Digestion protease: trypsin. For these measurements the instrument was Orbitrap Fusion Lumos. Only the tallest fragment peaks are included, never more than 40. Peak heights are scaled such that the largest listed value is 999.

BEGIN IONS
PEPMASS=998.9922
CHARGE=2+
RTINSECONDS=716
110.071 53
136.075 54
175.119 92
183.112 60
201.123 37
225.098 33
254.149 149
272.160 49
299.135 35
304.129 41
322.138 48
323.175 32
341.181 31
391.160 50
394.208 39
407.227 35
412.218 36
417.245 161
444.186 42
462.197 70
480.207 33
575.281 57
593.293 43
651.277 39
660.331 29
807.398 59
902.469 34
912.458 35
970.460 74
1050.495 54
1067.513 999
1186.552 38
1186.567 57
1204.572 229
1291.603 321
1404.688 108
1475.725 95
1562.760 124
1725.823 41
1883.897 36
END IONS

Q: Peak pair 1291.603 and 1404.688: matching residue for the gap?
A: The distance between the peaks is 113.085, which fits the residue mass of leucine or isoleucine (L/I), 113.084.

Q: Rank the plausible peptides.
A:
#1 ISAYSALSHPYFQDLER: 99%

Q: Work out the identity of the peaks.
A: 1067.513 (y8); 1291.603 (y10); 1204.572 (y9); 417.245 (y3); 254.149 (b3-H2O); 1562.760 (y13); 1404.688 (y11); 1475.725 (y12); 175.119 (y1); 970.460 (y7); 183.112 (b2-H2O); 807.398 (y6); 575.281 (b6-H2O); 1186.567 (y9-H2O); 136.075 (imm(Y)); 1050.495 (y8-NH3); 110.071 (imm(H)); 391.160 (internal FQD); 272.160 (b3); 322.138 (internal SAY); 593.293 (b6); 304.129 (internal SAY-H2O); 1725.823 (y14); 651.277 (internal PYFQD); 201.123 (b2); 1883.897 (y16); 912.458 (b9-H2O); 225.098 (internal SH); 660.331 (y5)

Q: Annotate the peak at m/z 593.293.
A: You are looking at b6 at m/z 593.293, which corresponds to the first 6 residues (ISAYSA), charge 1+.

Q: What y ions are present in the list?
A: y1, y3, y5, y6, y7, y8, y9, y10, y11, y12, y13, y14 and y16.